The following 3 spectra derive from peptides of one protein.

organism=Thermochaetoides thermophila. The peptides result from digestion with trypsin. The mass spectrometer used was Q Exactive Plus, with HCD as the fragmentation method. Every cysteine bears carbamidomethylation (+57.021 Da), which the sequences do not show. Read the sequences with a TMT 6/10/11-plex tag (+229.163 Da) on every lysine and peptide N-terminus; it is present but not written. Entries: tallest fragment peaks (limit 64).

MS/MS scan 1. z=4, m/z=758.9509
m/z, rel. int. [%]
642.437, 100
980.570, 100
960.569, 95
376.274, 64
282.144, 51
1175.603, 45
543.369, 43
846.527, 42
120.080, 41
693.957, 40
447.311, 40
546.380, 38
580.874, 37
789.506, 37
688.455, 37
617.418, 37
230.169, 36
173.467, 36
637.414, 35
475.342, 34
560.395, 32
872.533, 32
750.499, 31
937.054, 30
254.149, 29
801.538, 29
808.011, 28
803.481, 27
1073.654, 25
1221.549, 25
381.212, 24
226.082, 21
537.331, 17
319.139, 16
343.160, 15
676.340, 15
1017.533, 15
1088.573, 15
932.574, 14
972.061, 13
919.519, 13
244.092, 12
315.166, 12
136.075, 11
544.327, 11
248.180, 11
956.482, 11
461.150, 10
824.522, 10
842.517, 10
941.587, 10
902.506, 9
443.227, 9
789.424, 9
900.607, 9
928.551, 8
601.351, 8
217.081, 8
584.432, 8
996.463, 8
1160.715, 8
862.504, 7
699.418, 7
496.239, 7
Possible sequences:
  VTLVFGNISEEDILLKNELAK | 0.99
Identified fragments:
| m/z | ion |
|---|---|
| 120.08 | imm. F |
| 217.08 | int SE |
| 226.08 | int NE-H2O |
| 230.17 | intact tag |
| 244.09 | int NE |
| 315.17 | int NIS |
| 319.14 | int FGN |
| 376.27 | y1 |
| 447.31 | y2 |
| 461.15 | int SEED |
| 543.37 | b3 |
| 560.40 | y3 |
| 580.87 | y6 2+ |
| 584.43 | int LLK |
| 601.35 | int KNE |
| 637.41 | y7 2+ |
| 642.44 | b4 |
| 693.96 | y8 2+ |
| 750.50 | y9 2+ |
| 789.51 | b5 |
| 803.48 | y5 |
| 808.01 | y10 2+ |
| 846.53 | b6 |
| 872.53 | y11 2+ |
| 932.57 | a7 |
| 937.05 | y12 2+ |
| 960.57 | b7 |
| 972.06 | y13-NH3 2+ |
| 980.57 | y13 2+ |
| 1073.65 | b8 |

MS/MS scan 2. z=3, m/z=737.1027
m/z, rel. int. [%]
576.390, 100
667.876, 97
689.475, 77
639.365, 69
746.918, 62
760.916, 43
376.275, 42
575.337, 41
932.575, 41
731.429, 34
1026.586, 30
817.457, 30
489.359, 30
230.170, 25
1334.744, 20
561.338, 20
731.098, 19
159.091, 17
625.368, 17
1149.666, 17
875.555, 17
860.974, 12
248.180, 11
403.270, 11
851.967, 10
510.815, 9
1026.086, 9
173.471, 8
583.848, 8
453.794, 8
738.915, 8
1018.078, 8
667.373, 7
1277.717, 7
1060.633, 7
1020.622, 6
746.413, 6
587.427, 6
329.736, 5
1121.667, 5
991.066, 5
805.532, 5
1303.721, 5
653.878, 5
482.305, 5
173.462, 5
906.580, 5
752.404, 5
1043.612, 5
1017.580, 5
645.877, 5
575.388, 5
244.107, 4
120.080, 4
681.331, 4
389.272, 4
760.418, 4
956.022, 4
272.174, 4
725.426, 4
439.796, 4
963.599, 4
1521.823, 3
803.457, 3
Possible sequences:
  KAFTGGEQGWLSLK | 0.99
Identified fragments:
| m/z | ion |
|---|---|
| 120.08 | imm. F |
| 159.09 | imm. W |
| 230.17 | intact tag |
| 244.11 | int GW |
| 329.74 | b2 2+ |
| 376.28 | y1 |
| 403.27 | b3 2+ |
| 453.79 | b4 2+ |
| 482.31 | b5 2+ |
| 489.36 | y2 |
| 510.82 | b6 2+ |
| 575.34 | b7 2+ |
| 576.39 | y3 |
| 587.43 | b1 |
| 639.37 | b8 2+ |
| 667.88 | b9 2+ |
| 689.48 | y4 |
| 731.10 | prec-H2O 3+ |
| 731.43 | prec-NH3 3+ |
| 752.40 | b10-NH3 2+ |
| 760.92 | b10 2+ |
| 805.53 | b3 |
| 817.46 | b11 2+ |
| 851.97 | b12-H2O 2+ |
| 860.97 | b12 2+ |
| 875.56 | y5 |
| 906.58 | b4 |
| 932.58 | y6 |
| 963.60 | b5 |
| 1020.62 | b6 |
| 1043.61 | y7-NH3 |
| 1060.63 | y7 |
| 1121.67 | a7 |
| 1149.67 | b7 |
| 1277.72 | b8 |
| 1303.72 | y10 |
| 1334.74 | b9 |

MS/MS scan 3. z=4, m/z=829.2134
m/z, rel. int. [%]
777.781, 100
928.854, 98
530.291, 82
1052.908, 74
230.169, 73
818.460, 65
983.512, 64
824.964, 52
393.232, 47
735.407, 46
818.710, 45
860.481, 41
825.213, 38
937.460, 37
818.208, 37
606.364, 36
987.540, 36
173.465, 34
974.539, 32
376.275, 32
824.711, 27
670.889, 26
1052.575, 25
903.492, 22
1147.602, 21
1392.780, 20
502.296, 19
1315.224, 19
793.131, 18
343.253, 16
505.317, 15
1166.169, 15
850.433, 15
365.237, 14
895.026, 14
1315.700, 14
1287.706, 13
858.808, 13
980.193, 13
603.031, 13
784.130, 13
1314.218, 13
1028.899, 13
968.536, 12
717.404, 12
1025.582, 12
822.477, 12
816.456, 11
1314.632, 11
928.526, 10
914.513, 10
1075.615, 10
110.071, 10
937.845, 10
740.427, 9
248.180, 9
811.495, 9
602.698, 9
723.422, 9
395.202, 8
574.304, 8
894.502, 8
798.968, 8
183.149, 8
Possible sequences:
  YHPIGADKPVIRPYTPISDETEK | 0.99
Identified fragments:
| m/z | ion |
|---|---|
| 110.07 | imm. H |
| 230.17 | intact tag |
| 365.24 | a1 |
| 376.28 | y1 |
| 393.23 | b1 |
| 502.30 | a2 |
| 505.32 | y2 |
| 530.29 | b2 |
| 574.30 | y8 2+ |
| 602.70 | b12 3+ |
| 603.03 | b12 3+ iso1 |
| 606.36 | y3 |
| 670.89 | b8 2+ |
| 735.41 | y4 |
| 740.43 | b4 |
| 777.78 | y16 3+ |
| 793.13 | b17 3+ |
| 824.71 | prec-H2O 4+ |
| 824.96 | prec-NH3 4+ |
| 825.21 | prec-NH3 4+ iso1 |
| 850.43 | y5 |
| 858.81 | y19 3+ |
| 860.48 | b19 3+ |
| 895.03 | b12-NH3 2+ |
| 903.49 | b20 3+ |
| 928.85 | y21 3+ |
| 937.46 | y6 |
| 974.54 | y22 3+ |
| 980.19 | b22 3+ |
| 983.51 | b7 |
| 987.54 | y15 2+ |
| 1075.62 | b15-NH3 2+ |
| 1147.60 | y8 |
| 1166.17 | y16 2+ |
| 1287.71 | y19 2+ |
| 1392.78 | y21 2+ |

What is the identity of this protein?
NADH-cytochrome b5 reductase (CTHT_0060350, G0SF05, Chaetomium thermophilum).

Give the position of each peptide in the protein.
KAFTGGEQGWLSLK (91-104), YHPIGADKPVIRPYTPISDETEK (141-163), VTLVFGNISEEDILLKNELAK (239-259).

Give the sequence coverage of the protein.
The peptides include 58 of the 349 residues of the protein (17%).